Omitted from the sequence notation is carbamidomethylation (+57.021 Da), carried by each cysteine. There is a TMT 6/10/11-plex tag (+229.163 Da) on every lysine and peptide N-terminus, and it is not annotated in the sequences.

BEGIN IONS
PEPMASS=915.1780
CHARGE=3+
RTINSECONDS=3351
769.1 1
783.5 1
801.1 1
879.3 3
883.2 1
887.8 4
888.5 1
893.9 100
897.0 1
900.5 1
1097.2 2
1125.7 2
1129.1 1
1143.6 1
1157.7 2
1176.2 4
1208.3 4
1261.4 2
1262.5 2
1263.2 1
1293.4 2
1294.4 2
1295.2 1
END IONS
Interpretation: VTGPQATTGTPLVTM[Oxidation]RPASQAGK
Confidence: probable
Molecular formula: C112[13C]8H205N31[15N]2O37S
Precursor mass error: +0.6 ppm
Explained intensity: 6%
Precursor neutral mass: 2742.512 Da
Order taken from the database: T2-R16, P17-K23
Peak annotations: 887.8 y7, 1208.3 y22++

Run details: The origin of the sample is Homo sapiens. Experimental condition: run type: fraction series; strain: Jurkat; material: cells; health: T-cell acute lymphoblastic leukemia cell line; time: 4 hours; tmt channels: vehicle (DMSO) x3, ALV1 1 µM, ALV2 1 µM; fraction: 9. Digestion of the proteins employed trypsin. The fragmentation method was CID, and the measurements were made on Orbitrap Fusion Lumos. Fragment masses are of low resolution, good to about 0.5 m/z.